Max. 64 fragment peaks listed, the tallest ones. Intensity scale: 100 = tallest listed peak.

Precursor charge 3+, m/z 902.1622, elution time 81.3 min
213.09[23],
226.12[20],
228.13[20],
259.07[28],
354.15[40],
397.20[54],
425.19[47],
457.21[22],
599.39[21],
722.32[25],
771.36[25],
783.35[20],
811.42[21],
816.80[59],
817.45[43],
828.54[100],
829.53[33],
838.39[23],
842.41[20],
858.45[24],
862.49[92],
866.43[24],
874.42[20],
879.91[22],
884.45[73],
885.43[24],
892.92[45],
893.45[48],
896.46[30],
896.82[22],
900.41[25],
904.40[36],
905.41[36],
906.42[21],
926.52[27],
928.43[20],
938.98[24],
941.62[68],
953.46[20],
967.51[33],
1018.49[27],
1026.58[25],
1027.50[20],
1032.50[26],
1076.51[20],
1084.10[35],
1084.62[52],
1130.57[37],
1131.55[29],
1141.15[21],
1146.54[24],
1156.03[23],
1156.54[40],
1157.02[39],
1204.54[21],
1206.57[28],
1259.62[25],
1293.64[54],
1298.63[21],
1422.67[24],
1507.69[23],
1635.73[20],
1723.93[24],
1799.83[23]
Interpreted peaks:
mz,ion
828.54,y7
941.62,y8 +I
599.39,y10 2+ +QK
862.49,y15 2+
926.52,y16 2+ +K
1026.58,y18 2+ +SL
1084.10,y19 2+ +D
816.80,y22 3+ +PAL
354.15,b3 +C(+39.99)IP
425.19,b4 +A
1507.69,b14
938.98,b17 2+ +QKI
967.51,b18 2+ +G
722.32,b7-H2O
Putative IDs:
- C(+39.99)IPALDSLKPANEDQKIGIEIIKR, weak, 40%

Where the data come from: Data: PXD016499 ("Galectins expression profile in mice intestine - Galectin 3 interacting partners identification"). The origin of the sample is Mus musculus. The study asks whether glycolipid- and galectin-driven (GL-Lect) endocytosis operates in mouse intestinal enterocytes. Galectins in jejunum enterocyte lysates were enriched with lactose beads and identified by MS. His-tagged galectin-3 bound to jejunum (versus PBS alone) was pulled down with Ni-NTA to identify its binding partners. Sample details: strain: C57BL/6; material: jejunum enterocytes. Proteins were cut into peptides with trypsin. MS2 fragmentation method: HCD.